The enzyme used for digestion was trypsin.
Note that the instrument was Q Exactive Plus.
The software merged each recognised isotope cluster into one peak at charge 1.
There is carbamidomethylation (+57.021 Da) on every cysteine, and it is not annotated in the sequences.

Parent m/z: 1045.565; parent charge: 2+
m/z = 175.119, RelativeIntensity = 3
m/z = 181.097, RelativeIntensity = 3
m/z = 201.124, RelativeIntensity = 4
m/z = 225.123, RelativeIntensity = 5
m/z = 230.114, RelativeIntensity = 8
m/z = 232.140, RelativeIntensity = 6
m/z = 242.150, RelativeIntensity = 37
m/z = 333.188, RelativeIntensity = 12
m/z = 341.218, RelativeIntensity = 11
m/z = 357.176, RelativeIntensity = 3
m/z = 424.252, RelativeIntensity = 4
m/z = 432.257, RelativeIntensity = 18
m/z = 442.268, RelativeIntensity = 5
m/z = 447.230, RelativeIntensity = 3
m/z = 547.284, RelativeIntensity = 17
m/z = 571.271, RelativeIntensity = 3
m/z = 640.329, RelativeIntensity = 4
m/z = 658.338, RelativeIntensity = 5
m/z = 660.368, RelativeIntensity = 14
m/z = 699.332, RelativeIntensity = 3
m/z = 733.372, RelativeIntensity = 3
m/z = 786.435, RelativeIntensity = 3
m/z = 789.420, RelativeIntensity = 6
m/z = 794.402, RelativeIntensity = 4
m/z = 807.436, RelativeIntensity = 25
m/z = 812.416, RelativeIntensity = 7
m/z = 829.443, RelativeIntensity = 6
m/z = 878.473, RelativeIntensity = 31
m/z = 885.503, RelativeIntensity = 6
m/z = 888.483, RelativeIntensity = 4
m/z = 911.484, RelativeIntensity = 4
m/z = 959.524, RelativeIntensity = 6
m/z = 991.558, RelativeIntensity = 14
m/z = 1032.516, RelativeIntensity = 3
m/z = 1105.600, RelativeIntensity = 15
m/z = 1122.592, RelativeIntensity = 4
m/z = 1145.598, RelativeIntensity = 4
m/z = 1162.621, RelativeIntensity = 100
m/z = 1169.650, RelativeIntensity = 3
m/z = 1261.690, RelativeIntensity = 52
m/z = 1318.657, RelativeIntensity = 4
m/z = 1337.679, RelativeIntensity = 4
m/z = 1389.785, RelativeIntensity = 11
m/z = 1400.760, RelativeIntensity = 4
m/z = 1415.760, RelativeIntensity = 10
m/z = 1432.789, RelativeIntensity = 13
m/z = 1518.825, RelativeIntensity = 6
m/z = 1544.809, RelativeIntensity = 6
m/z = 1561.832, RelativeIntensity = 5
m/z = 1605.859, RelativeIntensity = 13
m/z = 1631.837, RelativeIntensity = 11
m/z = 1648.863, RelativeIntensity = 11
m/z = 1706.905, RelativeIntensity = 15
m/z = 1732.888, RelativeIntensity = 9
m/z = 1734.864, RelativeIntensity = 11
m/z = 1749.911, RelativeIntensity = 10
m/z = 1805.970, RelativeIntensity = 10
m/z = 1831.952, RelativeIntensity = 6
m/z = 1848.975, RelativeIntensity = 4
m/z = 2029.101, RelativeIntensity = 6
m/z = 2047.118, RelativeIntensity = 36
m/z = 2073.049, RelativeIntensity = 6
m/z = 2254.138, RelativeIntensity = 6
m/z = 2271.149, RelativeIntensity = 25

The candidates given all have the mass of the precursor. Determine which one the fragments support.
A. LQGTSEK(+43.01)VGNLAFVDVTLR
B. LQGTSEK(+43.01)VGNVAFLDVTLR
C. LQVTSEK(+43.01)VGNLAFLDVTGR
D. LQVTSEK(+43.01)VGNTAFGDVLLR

Option C, LQVTSEK(+43.01)VGNLAFLDVTGR. Match counts for b and y ions: 3 for A, 3 for B, 22 for C and 15 for D.

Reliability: high, 90%
Explained peaks:
* 175.12 = y1
* 232.14 = y2
* 333.19 = y3
* 432.26 = y4
* 547.28 = y5
* 660.37 = y6
* 807.44 = y7
* 878.47 = y8
* 991.56 = y9
* 1105.60 = y10
* 1162.62 = y11
* 1261.69 = y12
* 1432.79 = y13
* 1561.83 = y14
* 1648.86 = y15
* 1749.91 = y16
* 1848.98 = y17
* 242.15 = b2
* 341.22 = b3
* 442.27 = b4
* 658.34 = b6
* 829.44 = b7
* 789.42 = y7-H2O
* 1145.60 = y11-NH3
* 1415.76 = y13-NH3
* 1544.81 = y14-NH3
* 1631.84 = y15-NH3
* 1732.89 = y16-NH3
* 1831.95 = y17-NH3
* 225.12 = b2-NH3
* 424.25 = b4-H2O
* 640.33 = b6-H2O
* 812.42 = b7-NH3
* 911.48 = b8-NH3
* 201.12 = VT internal